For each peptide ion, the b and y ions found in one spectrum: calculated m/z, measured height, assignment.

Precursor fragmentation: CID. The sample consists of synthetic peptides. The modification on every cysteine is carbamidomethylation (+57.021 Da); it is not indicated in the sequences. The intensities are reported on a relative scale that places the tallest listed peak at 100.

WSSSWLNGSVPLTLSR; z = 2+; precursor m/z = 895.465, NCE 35
m/z 262.15, intensità 2 [y2]
m/z 274.12, intensità 1 [b2]
m/z 361.15, intensità 1 [b3]
m/z 375.24, intensità 3 [y3]
m/z 448.18, intensità 1 [b4]
m/z 465.27, intensità 1 [y9^2]
m/z 476.28, intensità 7 [y4]
m/z 522.30, intensità 1 [y10^2]
m/z 589.37, intensità 2 [y5]
m/z 634.26, intensità 3 [b5]
m/z 671.88, intensità 1 [y12^2]
m/z 686.42, intensità 100 [y6]
m/z 715.39, intensità 3 [y13^2]
m/z 747.35, intensità 8 [b6]
m/z 758.91, intensità 3 [y14^2]
m/z 785.49, intensità 13 [y7]
m/z 802.43, intensità 3 [y15^2]
m/z 861.39, intensità 6 [b7]
m/z 872.52, intensità 13 [y8]
m/z 918.41, intensità 2 [b8]
m/z 929.54, intensità 24 [y9]
m/z 1005.44, intensità 2 [b9]
m/z 1043.58, intensità 29 [y10]
m/z 1104.51, intensità 14 [b10]
m/z 1156.67, intensità 20 [y11]
m/z 1314.65, intensità 2 [b12]
m/z 1342.75, intensità 4 [y12]
m/z 1415.70, intensità 2 [b13]
m/z 1429.78, intensità 2 [y13]
m/z 1516.81, intensità 1 [y14]
m/z 1528.78, intensità 1 [b14]
m/z 1603.84, intensità 1 [y15]
m/z 1615.81, intensità 1 [b15]

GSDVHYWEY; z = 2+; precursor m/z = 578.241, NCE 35
m/z 182.08, intensità 62 [y1]
m/z 248.61, intensità 2 [b5^2]
m/z 260.09, intensità 2 [b3]
m/z 311.12, intensità 16 [y2]
m/z 330.14, intensità 1 [b6^2]
m/z 359.16, intensità 2 [b4]
m/z 423.18, intensità 7 [b7^2]
m/z 448.70, intensità 1 [y6^2]
m/z 487.70, intensità 100 [b8^2]
m/z 496.22, intensità 19 [b5]
m/z 497.20, intensità 14 [y3]
m/z 506.21, intensità 3 [y7^2]
m/z 659.28, intensità 14 [b6]
m/z 660.27, intensità 11 [y4]
m/z 797.33, intensità 8 [y5]
m/z 845.36, intensità 99 [b7]
m/z 896.39, intensità 3 [y6]
m/z 1011.42, intensità 7 [y7]
m/z 1098.45, intensità 1 [y8]

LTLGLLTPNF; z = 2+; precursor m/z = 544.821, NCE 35
m/z 166.09, intensità 25 [y1]
m/z 215.14, intensità 79 [b2]
m/z 280.13, intensità 27 [y2]
m/z 328.22, intensità 27 [b3]
m/z 377.18, intensità 21 [y3]
m/z 385.24, intensità 16 [b4]
m/z 478.23, intensità 80 [y4]
m/z 498.33, intensità 100 [b5]
m/z 591.31, intensità 22 [y5]
m/z 611.41, intensità 46 [b6]
m/z 704.40, intensità 29 [y6]
m/z 712.46, intensità 5 [b7]
m/z 761.42, intensità 36 [y7]
m/z 809.51, intensità 67 [b8]
m/z 874.50, intensità 34 [y8]
m/z 923.56, intensità 14 [b9]
m/z 975.55, intensità 9 [y9]

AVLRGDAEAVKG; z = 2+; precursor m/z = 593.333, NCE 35
m/z 171.11, intensità 1 [b2]
m/z 204.13, intensità 9 [y2]
m/z 284.20, intensità 1 [b3]
m/z 303.20, intensità 2 [y3]
m/z 306.68, intensità 1 [b6^2]
m/z 342.20, intensità 1 [b7^2]
m/z 345.18, intensità 1 [y7^2]
m/z 374.24, intensità 5 [y4]
m/z 406.72, intensità 2 [b8^2]
m/z 440.30, intensità 1 [b4]
m/z 442.24, intensità 6 [b9^2]
m/z 451.74, intensità 1 [y9^2]
m/z 491.77, intensità 1 [b10^2]
m/z 497.32, intensità 1 [b5]
m/z 503.28, intensità 1 [y5]
m/z 508.28, intensità 1 [y10^2]
m/z 555.82, intensità 2 [b11^2]
m/z 574.32, intensità 10 [y6]
m/z 612.35, intensità 14 [b6]
m/z 683.38, intensità 2 [b7]
m/z 689.35, intensità 1 [y7]
m/z 746.37, intensità 2 [y8]
m/z 812.43, intensità 16 [b8]
m/z 883.46, intensità 34 [b9]
m/z 902.47, intensità 1 [y9]
m/z 982.53, intensità 100 [b10]
m/z 1015.55, intensità 1 [y10]

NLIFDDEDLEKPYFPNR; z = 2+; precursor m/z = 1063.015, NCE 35
m/z 341.22, intensità 3 [b3]
m/z 386.21, intensità 7 [y3]
m/z 488.29, intensità 1 [b4]
m/z 525.77, intensità 1 [y8^2]
m/z 533.28, intensità 6 [y4]
m/z 582.31, intensità 1 [y9^2]
m/z 603.31, intensità 1 [b5]
m/z 639.83, intensità 1 [y10^2]
m/z 696.35, intensità 2 [y5]
m/z 704.35, intensità 2 [y11^2]
m/z 715.35, intensità 1 [b12^2]
m/z 718.34, intensità 2 [b6]
m/z 761.86, intensità 6 [y12^2]
m/z 793.40, intensità 100 [y6]
m/z 819.38, intensità 3 [y13^2]
m/z 847.38, intensità 2 [b7]
m/z 870.41, intensità 1 [b14^2]
m/z 892.91, intensità 13 [y14^2]
m/z 918.94, intensità 1 [b15^2]
m/z 921.49, intensità 33 [y7]
m/z 949.45, intensità 14 [y15^2]
m/z 962.41, intensità 8 [b8]
m/z 975.96, intensità 1 [b16^2]
m/z 1005.99, intensità 3 [y16^2]
m/z 1050.54, intensità 11 [y8]
m/z 1075.49, intensità 5 [b9]
m/z 1163.62, intensità 21 [y9]
m/z 1204.54, intensità 14 [b10]
m/z 1278.65, intensità 11 [y10]
m/z 1332.63, intensità 5 [b11]
m/z 1407.69, intensità 13 [y11]
m/z 1429.68, intensità 1 [b12]
m/z 1522.72, intensità 11 [y12]
m/z 1592.75, intensità 4 [b13]
m/z 1637.74, intensità 10 [y13]
m/z 1739.82, intensità 9 [b14]
m/z 1784.81, intensità 18 [y14]
m/z 1836.87, intensità 1 [b15]
m/z 1897.90, intensità 2 [y15]
m/z 1950.91, intensità 1 [b16]